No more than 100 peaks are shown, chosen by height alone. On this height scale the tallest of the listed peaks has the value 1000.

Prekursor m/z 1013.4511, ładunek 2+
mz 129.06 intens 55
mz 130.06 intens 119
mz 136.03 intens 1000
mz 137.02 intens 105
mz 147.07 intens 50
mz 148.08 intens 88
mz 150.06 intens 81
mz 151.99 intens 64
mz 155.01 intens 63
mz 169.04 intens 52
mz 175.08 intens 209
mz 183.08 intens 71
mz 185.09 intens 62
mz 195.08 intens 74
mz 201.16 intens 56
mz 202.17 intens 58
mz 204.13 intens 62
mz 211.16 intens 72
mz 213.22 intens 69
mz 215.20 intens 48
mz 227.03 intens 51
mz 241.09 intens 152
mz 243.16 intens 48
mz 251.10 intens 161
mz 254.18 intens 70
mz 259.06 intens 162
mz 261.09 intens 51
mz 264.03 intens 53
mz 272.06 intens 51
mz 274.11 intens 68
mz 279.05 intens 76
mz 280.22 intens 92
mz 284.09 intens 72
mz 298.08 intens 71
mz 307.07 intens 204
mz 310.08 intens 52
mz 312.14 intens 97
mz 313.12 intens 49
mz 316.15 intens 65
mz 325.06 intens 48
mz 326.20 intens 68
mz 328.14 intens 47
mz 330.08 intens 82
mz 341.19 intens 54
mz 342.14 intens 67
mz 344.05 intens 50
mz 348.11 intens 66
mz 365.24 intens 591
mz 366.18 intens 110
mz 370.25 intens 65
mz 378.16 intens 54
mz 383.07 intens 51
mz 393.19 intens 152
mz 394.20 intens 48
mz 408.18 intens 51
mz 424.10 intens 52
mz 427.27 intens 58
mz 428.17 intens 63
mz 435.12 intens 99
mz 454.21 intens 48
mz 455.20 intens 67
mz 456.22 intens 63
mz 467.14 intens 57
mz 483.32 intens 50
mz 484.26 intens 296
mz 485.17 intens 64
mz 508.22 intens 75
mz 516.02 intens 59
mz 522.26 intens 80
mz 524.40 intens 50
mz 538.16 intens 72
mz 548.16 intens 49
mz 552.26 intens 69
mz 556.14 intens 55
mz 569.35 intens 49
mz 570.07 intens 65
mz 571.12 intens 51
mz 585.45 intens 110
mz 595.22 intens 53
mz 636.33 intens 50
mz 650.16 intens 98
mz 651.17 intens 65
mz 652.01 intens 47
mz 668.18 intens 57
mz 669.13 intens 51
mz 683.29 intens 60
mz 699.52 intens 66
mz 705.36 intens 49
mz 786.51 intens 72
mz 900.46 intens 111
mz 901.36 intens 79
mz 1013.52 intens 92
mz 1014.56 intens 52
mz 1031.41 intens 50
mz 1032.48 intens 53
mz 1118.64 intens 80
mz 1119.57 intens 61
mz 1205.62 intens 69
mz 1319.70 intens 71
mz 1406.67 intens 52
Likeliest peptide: [Gln->pyro-Glu]-QVS[Phospho]LESNSSMNSNTPLVR
Confidence: fairly high
Precursor error: +0.1 ppm
Backbone bonds with an ion: 14 of 17
Protein's organism: Mus musculus
Neutral mass: 2024.888 Da
Fragment annotation: 175.08 y1; 274.11 y2; 484.26 y4; 585.45 y5; 699.52 y6; 786.51 y7; 900.46 y8; 1031.41 y9; 1118.64 y10; 1205.62 y11; 1319.70 y12; 1406.67 y13; 211.16 b2; 378.16 b3; 370.25 y3-NH3; 280.22 b3-H3PO4; 393.19 b4-H3PO4; 522.26 b5-H3PO4; 183.08 a2; 394.20 b4-H3PO4 M+1; 485.17 y4 M+1; 901.36 y8 M+1; 1119.57 y10 M+1

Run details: Sample species: Mus musculus. Instrument | Orbitrap Fusion Lumos. Fragment masses are of low resolution, good to about 0.5 m/z.